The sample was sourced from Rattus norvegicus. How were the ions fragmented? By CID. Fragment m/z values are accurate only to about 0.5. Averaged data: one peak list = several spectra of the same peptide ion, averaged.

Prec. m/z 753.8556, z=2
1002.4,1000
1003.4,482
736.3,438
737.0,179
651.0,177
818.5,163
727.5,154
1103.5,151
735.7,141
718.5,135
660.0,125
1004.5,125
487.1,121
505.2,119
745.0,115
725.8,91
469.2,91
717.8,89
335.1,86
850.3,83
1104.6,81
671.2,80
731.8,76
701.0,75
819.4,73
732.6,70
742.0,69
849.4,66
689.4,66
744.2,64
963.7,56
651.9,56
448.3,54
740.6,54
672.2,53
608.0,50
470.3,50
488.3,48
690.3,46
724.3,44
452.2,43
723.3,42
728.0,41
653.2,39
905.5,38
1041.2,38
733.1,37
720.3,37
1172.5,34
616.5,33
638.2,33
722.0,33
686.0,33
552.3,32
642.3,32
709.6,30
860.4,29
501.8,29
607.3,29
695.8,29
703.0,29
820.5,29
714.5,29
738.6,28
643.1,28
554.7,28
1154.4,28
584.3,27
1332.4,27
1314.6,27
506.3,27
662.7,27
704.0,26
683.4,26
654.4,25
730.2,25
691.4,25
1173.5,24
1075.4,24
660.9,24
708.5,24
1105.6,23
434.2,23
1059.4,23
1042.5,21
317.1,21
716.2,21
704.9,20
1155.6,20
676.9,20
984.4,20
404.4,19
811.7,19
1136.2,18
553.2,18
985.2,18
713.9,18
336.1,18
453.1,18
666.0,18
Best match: TSSQTPSPC(+57.02)LIC(+57.02)R
How sure: near certain
Not ruled out: none
Modifications: carbamidomethylation on C9 and carbamidomethylation on C12
Chemical formula: C60H103N19O22S2
Intensity explained: 46%
Bond coverage: 7 of 12
Labelled peaks: y_8 (1002.4); y_8 M+1 (1003.4); y_11-H2O^2+ (651.0); y_6 (818.5); y_9 (1103.5); y_11^2+ (660.0); b_5-H2O (487.1); b_5 (505.2); prec-H2O^2+ (745.0); y_2 (335.1); y_9 M+1 (1104.6); b_7-H2O (671.2); y_6 M+1 (819.4); b_7 (689.4); y_3 (448.3); y_7 (905.5); b_11 (1172.5); b_6-H2O (584.3); b_12-H2O (1314.6); b_5 M+1 (506.3); b_11 M+1 (1173.5); b_10 (1059.4); b_10-NH3 (1042.5); y_2-H2O (317.1); y_8-H2O (984.4)